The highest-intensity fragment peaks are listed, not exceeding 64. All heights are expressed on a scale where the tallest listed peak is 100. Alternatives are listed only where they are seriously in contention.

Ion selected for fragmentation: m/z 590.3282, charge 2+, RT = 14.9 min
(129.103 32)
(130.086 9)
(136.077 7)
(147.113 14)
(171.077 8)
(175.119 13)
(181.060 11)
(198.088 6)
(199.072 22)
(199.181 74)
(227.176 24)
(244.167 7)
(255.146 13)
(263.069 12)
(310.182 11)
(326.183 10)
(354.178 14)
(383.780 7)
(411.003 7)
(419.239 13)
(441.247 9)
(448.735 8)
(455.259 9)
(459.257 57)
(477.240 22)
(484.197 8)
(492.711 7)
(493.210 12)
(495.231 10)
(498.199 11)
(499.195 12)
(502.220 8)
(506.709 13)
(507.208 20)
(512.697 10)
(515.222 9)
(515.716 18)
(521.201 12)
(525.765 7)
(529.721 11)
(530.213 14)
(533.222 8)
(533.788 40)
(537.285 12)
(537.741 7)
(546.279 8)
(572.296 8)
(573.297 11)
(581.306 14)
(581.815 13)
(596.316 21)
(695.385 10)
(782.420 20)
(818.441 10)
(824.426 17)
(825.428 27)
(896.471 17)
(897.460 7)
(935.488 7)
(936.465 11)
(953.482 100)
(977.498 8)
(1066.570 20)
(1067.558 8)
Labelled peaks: 129.103 [y1-H2O+], 130.086 [y1-NH3+], 147.113 [y1+], 199.181 [a2+], 227.176 [b2+], 441.247 [y5-H2O+], 448.735 [y9++], 459.257 [y5+], 477.240 [y10++], 533.788 [y11++], 581.815 [prec-NH3++], 596.316 [y6+], 695.385 [y7+], 782.420 [y8+], 896.471 [y9+], 936.465 [y10-NH3+], 953.482 [y10+], 1066.570 [y11+]
Sequences that fit:
1. ILGNSVHPGSAK (99%)
Modified residues: none | Elemental formula: C51H86N16O16 | Matched intensity: 50% | Backbone bonds with an ion: 8 of 11 | Neutral mass: 1178.642 Da

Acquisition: The digest was prepared with trypsin. MS/MS on LTQ Orbitrap Elite, fragmentation by HCD.